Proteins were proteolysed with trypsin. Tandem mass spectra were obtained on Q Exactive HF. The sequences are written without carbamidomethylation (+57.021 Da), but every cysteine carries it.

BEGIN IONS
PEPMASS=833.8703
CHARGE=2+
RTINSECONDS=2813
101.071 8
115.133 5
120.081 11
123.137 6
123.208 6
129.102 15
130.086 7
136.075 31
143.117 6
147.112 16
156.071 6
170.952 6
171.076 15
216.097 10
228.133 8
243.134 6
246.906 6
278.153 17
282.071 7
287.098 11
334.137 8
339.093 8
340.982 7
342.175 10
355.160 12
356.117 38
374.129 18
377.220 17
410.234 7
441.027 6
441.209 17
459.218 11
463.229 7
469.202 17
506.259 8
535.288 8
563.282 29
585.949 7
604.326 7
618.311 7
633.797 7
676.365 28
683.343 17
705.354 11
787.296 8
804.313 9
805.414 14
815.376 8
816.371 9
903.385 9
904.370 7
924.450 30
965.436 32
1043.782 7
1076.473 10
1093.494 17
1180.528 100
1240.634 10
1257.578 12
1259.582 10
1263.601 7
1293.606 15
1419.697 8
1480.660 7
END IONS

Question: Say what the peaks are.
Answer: 147.112 y1, 278.153 y2, 377.220 y3, 506.259 y4, 563.282 y5, 676.365 y6, 805.414 y7, 965.436 y8, 1093.494 y9, 1180.528 y10, 1293.606 y11, 287.098 b4, 374.129 b5, 129.102 y1-H2O, 130.086 y1-NH3, 1076.473 y9-NH3, 356.117 b5-H2O, 469.202 b6-H2O, 216.097 internal SQ, 243.134 internal EL, 101.071 immonium Q

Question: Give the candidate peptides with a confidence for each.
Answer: DGGGSISQCELGEVMK (highly likely, 90%)

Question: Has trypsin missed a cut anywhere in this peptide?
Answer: No, none.